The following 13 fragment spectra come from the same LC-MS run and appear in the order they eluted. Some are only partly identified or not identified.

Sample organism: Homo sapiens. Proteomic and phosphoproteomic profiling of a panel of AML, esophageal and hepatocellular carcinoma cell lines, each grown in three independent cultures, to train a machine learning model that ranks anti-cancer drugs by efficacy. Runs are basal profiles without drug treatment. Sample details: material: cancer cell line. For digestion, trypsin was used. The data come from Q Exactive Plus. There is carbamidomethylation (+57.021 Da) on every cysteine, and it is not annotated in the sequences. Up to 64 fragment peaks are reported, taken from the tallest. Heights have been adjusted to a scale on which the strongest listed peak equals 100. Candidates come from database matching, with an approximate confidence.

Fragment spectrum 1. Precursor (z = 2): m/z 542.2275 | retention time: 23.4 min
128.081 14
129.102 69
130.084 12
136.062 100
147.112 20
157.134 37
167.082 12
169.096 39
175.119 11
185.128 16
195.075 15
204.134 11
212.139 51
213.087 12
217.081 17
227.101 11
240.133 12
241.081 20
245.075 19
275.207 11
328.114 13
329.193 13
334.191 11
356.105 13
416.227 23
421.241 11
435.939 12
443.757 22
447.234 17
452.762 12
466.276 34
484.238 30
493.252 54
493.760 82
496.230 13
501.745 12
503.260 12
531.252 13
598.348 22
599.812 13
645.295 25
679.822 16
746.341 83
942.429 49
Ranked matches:
#1 AS[+79.9663]VTNDSGPR (near certain, 99%)
Error: +1.0 ppm | Share of listed intensity explained: 16% | Measured neutral mass: 1082.440 Da
Matched peaks: 175.119 [y1]; 329.193 [y3]; 416.227 [y4]; 531.252 [y5]; 645.295 [y6]; 746.341 [y7]; 240.133 [b3-H3PO4]

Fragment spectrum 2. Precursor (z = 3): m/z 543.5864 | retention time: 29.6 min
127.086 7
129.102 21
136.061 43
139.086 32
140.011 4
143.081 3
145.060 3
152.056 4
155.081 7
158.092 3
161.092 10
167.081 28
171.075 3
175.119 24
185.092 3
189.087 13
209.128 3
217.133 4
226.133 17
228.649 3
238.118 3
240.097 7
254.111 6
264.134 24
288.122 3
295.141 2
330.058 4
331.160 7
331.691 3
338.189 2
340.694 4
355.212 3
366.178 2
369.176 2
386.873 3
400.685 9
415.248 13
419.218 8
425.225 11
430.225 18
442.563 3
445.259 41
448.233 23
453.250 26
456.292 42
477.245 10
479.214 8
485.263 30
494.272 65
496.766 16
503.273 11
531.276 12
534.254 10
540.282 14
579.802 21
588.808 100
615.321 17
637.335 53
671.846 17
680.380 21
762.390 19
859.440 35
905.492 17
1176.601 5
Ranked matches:
#1 TSS[+79.9663]PPSSPQHSPALR (near certain, 98%)
Error: +1.1 ppm | Share of listed intensity explained: 46% | Measured neutral mass: 1627.737 Da
Matched peaks: 175.119 [y1]; 456.292 [y4]; 228.649 [y4^2]; 680.380 [y6]; 340.694 [y6^2]; 905.492 [y8]; 453.250 [y8^2]; 496.766 [y9^2]; 540.282 [y10^2]; 1176.601 [y11]; 588.808 [y11^2]; 637.335 [y12^2]; 425.225 [y12^3]; 189.087 [b2]; 158.092 [y1-NH3]; 331.691 [y6-H2O^2]; 531.276 [y10-H2O^2]; 579.802 [y11-H2O^2]; 671.846 [y13-H3PO4^2]; 171.075 [b2-H2O]; 161.092 [a2]; 167.081 [int. PS-H2O]; 185.092 [int. PS]; 369.176 [int. PPSS]

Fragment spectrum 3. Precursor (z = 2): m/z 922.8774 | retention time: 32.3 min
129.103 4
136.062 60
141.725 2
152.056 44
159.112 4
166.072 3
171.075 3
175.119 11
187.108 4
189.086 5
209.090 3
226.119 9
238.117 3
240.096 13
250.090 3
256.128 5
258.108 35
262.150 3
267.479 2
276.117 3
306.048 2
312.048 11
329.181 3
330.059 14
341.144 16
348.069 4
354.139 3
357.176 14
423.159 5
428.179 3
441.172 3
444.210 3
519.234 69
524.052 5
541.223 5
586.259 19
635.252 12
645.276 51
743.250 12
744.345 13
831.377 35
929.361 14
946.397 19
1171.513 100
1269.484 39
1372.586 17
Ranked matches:
#1 TSSVSNPQDSVGS[+79.9663]PCSR (near certain, 99%)
Error: -0.3 ppm | Share of listed intensity explained: 72% | Measured neutral mass: 1843.740 Da
Matched peaks: 175.119 [y1]; 262.150 [y2]; 519.234 [y4]; 743.250 [y6]; 929.361 [y8]; 1269.484 [y11]; 635.252 [y11^2]; 189.086 [b2]; 276.117 [b3]; 645.276 [y6-H3PO4]; 744.345 [y7-H3PO4]; 831.377 [y8-H3PO4]; 946.397 [y9-H3PO4]; 1171.513 [y11-H3PO4]; 586.259 [y11-H3PO4^2]; 1372.586 [y13-H3PO4]; 171.075 [b2-H2O]; 258.108 [b3-H2O]; 357.176 [b4-H2O]; 444.210 [b5-H2O]; 159.112 [int. SV-CO]; 187.108 [int. SV]; 226.119 [int. PQ]; 341.144 [int. PQD]; 428.179 [int. PQDS]

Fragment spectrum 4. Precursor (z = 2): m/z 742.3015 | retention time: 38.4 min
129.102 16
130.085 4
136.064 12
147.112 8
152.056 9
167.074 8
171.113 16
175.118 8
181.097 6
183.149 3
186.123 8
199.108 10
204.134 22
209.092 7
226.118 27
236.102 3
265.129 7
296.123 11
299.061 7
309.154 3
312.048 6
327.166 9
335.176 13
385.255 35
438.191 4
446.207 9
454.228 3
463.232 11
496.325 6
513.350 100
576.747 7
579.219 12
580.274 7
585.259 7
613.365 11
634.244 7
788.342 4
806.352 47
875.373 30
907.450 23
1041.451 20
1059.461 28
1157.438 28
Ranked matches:
#1 TPQPSS[+79.9663]PMDQMGK (near certain, 99%)
Error: +0.0 ppm | Share of listed intensity explained: 53% | Measured neutral mass: 1482.588 Da
Matched peaks: 147.112 [y1]; 204.134 [y2]; 335.176 [y3]; 463.232 [y4]; 806.352 [y7]; 1157.438 [y10]; 579.219 [y10^2]; 199.108 [b2]; 327.166 [b3]; 129.102 [y1-H2O]; 130.085 [y1-NH3]; 186.123 [y2-H2O]; 446.207 [y4-NH3]; 788.342 [y7-H2O]; 875.373 [y8-H3PO4]; 438.191 [y8-H3PO4^2]; 1059.461 [y10-H3PO4]; 634.244 [y11-H2O^2]; 181.097 [b2-H2O]; 309.154 [b3-H2O]; 580.274 [b6-H3PO4]; 171.113 [a2]; 226.118 [int. PQ]

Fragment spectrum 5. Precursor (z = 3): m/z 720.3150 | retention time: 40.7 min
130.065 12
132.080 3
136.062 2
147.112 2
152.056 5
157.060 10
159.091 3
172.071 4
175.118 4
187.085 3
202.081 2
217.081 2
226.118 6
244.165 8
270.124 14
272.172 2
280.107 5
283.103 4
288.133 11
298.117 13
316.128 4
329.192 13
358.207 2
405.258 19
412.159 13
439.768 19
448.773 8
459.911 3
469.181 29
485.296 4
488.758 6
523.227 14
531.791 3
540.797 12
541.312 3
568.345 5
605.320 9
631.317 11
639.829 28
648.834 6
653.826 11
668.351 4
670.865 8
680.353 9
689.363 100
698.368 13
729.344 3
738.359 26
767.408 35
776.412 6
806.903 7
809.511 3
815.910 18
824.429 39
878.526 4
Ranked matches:
#1 EWNGVVS[+79.9663]ESDS[+79.9663]PVKRPGR (near certain, 98%)
Error: -0.6 ppm | Share of listed intensity explained: 31% | Measured neutral mass: 2157.923 Da
Matched peaks: 175.118 [y1]; 329.192 [y3]; 485.296 [y4]; 809.511 [y7]; 405.258 [y7^2]; 488.758 [y8^2]; 316.128 [b2]; 878.526 [y8-H3PO4]; 439.768 [y8-H3PO4^2]; 540.797 [y10-H3PO4^2]; 605.320 [y11-H3PO4^2]; 738.359 [y13-H3PO4^2]; 298.117 [b2-H2O]; 412.159 [b3-H2O]; 469.181 [b4-H2O]; 288.133 [a2]; 159.091 [immonium W]

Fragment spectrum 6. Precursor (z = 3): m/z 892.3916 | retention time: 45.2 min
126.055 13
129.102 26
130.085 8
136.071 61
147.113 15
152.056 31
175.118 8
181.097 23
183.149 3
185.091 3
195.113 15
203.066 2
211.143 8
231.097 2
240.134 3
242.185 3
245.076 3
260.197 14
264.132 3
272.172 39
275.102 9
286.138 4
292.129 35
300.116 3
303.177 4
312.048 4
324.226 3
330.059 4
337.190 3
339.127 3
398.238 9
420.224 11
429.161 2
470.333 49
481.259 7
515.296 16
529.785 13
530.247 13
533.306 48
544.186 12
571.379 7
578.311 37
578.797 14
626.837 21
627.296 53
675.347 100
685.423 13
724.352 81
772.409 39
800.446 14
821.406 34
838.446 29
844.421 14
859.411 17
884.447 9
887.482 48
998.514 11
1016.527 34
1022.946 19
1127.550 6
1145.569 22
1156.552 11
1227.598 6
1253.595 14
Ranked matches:
#1 YQKLPSDEDES[+79.9663]GTEESDNTPLLK (toss-up, 60%)
#2 YQKLPS[+79.9663]DEDESGTEESDNTPLLK (long shot, 30%)
These differ only in where the modification sits.
Measured neutral mass: 2674.153 Da
Matched peaks (first sequence): 147.113 [y1]; 260.197 [y2]; 470.333 [y4]; 571.379 [y5]; 685.423 [y6]; 800.446 [y7]; 887.482 [y8]; 1016.527 [y9]; 1145.569 [y10]; 292.129 [b2]; 420.224 [b3]; 533.306 [b4]; 129.102 [y1-H2O]; 130.085 [y1-NH3]; 242.185 [y2-H2O]; 998.514 [y9-H2O]; 1127.550 [y10-H2O]; 1022.946 [y19-H3PO4^2]; 275.102 [b2-NH3]; 515.296 [b4-H2O]; 264.132 [a2]; 324.226 [int. PLL]; 429.161 [int. PSDE]; 544.186 [int. PSDED]

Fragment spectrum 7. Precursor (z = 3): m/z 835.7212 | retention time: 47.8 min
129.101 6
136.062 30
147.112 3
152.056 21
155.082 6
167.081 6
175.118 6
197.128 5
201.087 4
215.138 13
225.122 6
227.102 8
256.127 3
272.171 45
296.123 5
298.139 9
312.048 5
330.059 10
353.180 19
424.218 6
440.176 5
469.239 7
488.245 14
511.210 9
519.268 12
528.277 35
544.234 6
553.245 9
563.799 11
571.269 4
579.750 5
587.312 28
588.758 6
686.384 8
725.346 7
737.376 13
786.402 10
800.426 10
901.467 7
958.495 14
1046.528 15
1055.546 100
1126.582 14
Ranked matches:
#1 ELQAEAT[+79.9663]VSGSPEAPGTNVVSEPR (toss-up, 55%)
#2 ELQAEATVSGS[+79.9663]PEAPGTNVVSEPR (long shot, 35%)
#3 ELQAEATVS[+79.9663]GSPEAPGTNVVSEPR (long shot, 10%)
These differ only in where the modification sits.
Measured neutral mass: 2504.142 Da
Matched peaks (first sequence): 175.118 [y1]; 272.171 [y2]; 488.245 [y4]; 587.312 [y5]; 686.384 [y6]; 800.426 [y7]; 901.467 [y8]; 958.495 [y9]; 1055.546 [y10]; 528.277 [y10^2]; 1126.582 [y11]; 563.799 [y11^2]; 571.269 [b5]; 519.268 [y10-H2O^2]; 225.122 [b2-H2O]; 353.180 [b3-H2O]; 424.218 [b4-H2O]; 725.346 [b7-H3PO4]; 215.138 [a2]; 155.082 [int. PG]; 201.087 [int. AE]; 227.102 [int. PE]; 256.127 [int. PGT]; 298.139 [int. PEA]; 469.239 [int. PGTNV]

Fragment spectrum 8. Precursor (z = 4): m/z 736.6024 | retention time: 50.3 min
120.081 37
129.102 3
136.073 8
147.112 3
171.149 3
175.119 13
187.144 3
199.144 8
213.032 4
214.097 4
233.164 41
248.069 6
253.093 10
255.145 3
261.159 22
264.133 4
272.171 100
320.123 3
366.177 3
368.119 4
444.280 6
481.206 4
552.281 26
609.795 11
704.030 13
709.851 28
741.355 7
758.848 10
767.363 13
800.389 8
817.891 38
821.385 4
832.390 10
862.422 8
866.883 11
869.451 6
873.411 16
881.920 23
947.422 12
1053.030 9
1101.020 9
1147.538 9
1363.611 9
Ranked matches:
#1 LFLDHDKTLQTDSIDSFETQRT[+79.9663]PR (likely, 70%)
#2 LFLDHDKTLQTDSIDS[+79.9663]FETQRTPR (long shot, 15%)
#3 LFLDHDKTLQTDSIDSFET[+79.9663]QRTPR (long shot, 5%)
These differ only in where the modification sits.
Measured neutral mass: 2942.380 Da
Matched peaks (first sequence): 175.119 [y1]; 272.171 [y2]; 758.848 [y12^2]; 866.883 [y14^2]; 261.159 [b2]; 741.355 [b6]; 869.451 [b7]; 255.145 [y2-NH3]; 552.281 [y9-H3PO4^2]; 609.795 [y10-H3PO4^2]; 709.851 [y12-H3PO4^2]; 767.363 [y13-H3PO4^2]; 817.891 [y14-H3PO4^2]; 881.920 [y15-H3PO4^2]; 1053.030 [y18-H3PO4^2]; 233.164 [a2]; 253.093 [int. DH]; 366.177 [int. LDH]; 368.119 [int. DHD]; 481.206 [int. LDHD]; 120.081 [immonium F]

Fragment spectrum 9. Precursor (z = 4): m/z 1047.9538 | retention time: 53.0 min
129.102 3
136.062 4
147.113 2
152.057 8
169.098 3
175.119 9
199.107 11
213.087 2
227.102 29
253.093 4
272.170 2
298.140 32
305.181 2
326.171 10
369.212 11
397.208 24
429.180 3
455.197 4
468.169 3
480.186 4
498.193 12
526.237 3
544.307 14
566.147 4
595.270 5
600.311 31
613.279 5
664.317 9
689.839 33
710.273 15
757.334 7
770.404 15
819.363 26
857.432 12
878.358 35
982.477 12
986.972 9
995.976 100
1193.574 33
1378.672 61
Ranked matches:
#1 HDSSAPDPAPDS[+79.9663]ADEVMPEAVPEVASEPGLESASHPNVDR (toss-up, 55%)
Measured neutral mass: 4187.786 Da
Matched peaks: 175.119 [y1]; 600.311 [y5]; 982.477 [y9]; 1378.672 [y13]; 689.839 [y13^2]; 995.976 [y19^2]; 664.317 [y19^3]; 253.093 [b2]; 498.193 [b5]; 710.273 [b7]; 878.358 [b9]; 986.972 [y19-H2O^2]; 480.186 [b5-H2O]; 169.098 [int. AP]; 199.107 [int. PE-CO]; 213.087 [int. PD]; 227.102 [int. PE]; 298.140 [int. PEA]; 326.171 [int. VPE]; 397.208 [int. PEAV]; 429.180 [int. MPEA]; 566.147 [int. PDS[+79.9663]AD]; 613.279 [int. PEVASE]

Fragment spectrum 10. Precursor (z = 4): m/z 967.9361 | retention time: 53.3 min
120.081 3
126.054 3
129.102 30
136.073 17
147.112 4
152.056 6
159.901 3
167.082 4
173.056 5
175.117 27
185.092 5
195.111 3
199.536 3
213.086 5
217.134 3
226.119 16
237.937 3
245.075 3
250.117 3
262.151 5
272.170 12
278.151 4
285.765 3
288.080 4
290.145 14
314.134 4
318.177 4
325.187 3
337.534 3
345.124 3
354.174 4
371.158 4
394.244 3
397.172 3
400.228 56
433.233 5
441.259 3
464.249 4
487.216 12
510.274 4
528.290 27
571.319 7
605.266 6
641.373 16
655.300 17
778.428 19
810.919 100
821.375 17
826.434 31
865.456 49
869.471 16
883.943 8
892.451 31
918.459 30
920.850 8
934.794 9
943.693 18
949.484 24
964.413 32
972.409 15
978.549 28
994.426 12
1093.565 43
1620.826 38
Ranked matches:
#1 KDQDS[+79.9663]VGEMKDEGEETLNYPDTTIDLSHLQPQR (very likely, 85%)
Error: +0.2 ppm | Share of listed intensity explained: 67% | Measured neutral mass: 3867.715 Da
Matched peaks: 175.117 [y1]; 400.228 [y3]; 528.290 [y4]; 641.373 [y5]; 778.428 [y6]; 865.456 [y7]; 433.233 [y7^2]; 978.549 [y8]; 1093.565 [y9]; 1620.826 [y14]; 810.919 [y14^2]; 892.451 [y15^2]; 949.484 [y16^2]; 487.216 [b4]; 964.413 [b25^3]; 510.274 [y4-H2O]; 883.943 [y15-NH3^2]; 226.119 [b2-H2O]; 354.174 [b3-H2O]; 655.300 [b6-H3PO4]; 972.409 [b9-H3PO4]; 920.850 [b16-H2O^2]; 994.426 [b18-H3PO4^2]; 185.092 [int. PD-CO]; 213.086 [int. PD]; 245.075 [int. DE]; 314.134 [int. PDT]

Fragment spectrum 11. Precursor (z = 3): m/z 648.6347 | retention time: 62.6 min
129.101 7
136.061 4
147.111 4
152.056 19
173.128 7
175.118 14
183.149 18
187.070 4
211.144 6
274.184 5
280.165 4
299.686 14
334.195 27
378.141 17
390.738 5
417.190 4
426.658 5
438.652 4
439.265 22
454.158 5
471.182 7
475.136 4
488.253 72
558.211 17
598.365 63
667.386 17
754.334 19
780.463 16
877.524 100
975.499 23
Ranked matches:
#1 S[+79.9663]DSQASLTVPLS[+79.9663]PQVVR (toss-up, 45%)
#2 SDS[+79.9663]QASLTVPLS[+79.9663]PQVVR (toss-up, 40%)
#3 SDSQAS[+79.9663]LTVPLS[+79.9663]PQVVR (long shot, 15%)
These differ only in where the modification sits.
Measured neutral mass: 1942.882 Da
Matched peaks (first sequence): 175.118 [y1]; 274.184 [y2]; 598.365 [y5]; 299.686 [y5^2]; 975.499 [y8]; 488.253 [y8^2]; 667.386 [y6-H3PO4]; 334.195 [y6-H3PO4^2]; 780.463 [y7-H3PO4]; 390.738 [y7-H3PO4^2]; 877.524 [y8-H3PO4]; 439.265 [y8-H3PO4^2]; 471.182 [b5-H3PO4]; 558.211 [b6-H3PO4]; 183.149 [int. PL-CO]; 211.144 [int. PL]; 378.141 [int. PLS[+79.9663]]

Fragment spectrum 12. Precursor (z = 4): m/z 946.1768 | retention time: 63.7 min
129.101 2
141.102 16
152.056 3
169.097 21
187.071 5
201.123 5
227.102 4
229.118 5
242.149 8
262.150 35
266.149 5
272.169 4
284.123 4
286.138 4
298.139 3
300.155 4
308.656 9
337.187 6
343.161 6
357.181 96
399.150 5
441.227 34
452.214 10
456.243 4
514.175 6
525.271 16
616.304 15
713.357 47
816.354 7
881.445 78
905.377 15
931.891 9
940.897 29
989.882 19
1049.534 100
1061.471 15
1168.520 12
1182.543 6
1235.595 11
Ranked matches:
#1 APEGDDFLSLHAES[+79.9663]DGEGALQVDLGEPAPAPPAADSR (likely, 75%)
#2 APEGDDFLS[+79.9663]LHAESDGEGALQVDLGEPAPAPPAADSR (long shot, 15%)
These differ only in where the modification sits.
Measured neutral mass: 3780.678 Da
Matched peaks (first sequence): 262.150 [y2]; 616.304 [y6]; 308.656 [y6^2]; 713.357 [y7]; 357.181 [y7^2]; 881.445 [y9]; 441.227 [y9^2]; 1049.534 [y11]; 525.271 [y11^2]; 1235.595 [y13]; 169.097 [b2]; 298.139 [b3]; 1182.543 [b11]; 989.882 [b19^2]; 905.377 [b18-H3PO4^2]; 940.897 [b19-H3PO4^2]; 1061.471 [b21-H3PO4^2]; 1168.520 [b23-H3PO4^2]; 141.102 [a2]; 187.071 [int. EG]; 201.123 [int. LS]; 227.102 [int. PE]; 229.118 [int. DL]; 242.149 [int. LQ]; 266.149 [int. PAP]; 284.123 [int. PEG]; 286.138 [int. DLG]; 300.155 [int. LGE]; 337.187 [int. PAPA]; 343.161 [int. QVD]; 399.150 [int. PEGD]; 452.214 [int. PPAAD]; 456.243 [int. LQVD]; 514.175 [int. PEGDD]

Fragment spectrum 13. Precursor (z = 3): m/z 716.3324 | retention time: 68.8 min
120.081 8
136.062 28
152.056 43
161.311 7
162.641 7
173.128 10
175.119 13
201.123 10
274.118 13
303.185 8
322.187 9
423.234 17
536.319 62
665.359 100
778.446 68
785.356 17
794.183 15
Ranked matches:
#1 LSGQNAMGSQDS[+79.9663]LLEITFR (toss-up, 45%)
#2 LSGQNAMGS[+79.9663]QDSLLEITFR (toss-up, 40%)
These differ only in where the modification sits.
Measured neutral mass: 2145.975 Da
Matched peaks (first sequence): 175.119 [y1]; 322.187 [y2]; 423.234 [y3]; 536.319 [y4]; 665.359 [y5]; 778.446 [y6]; 201.123 [b2]; 173.128 [a2]; 120.081 [immonium F]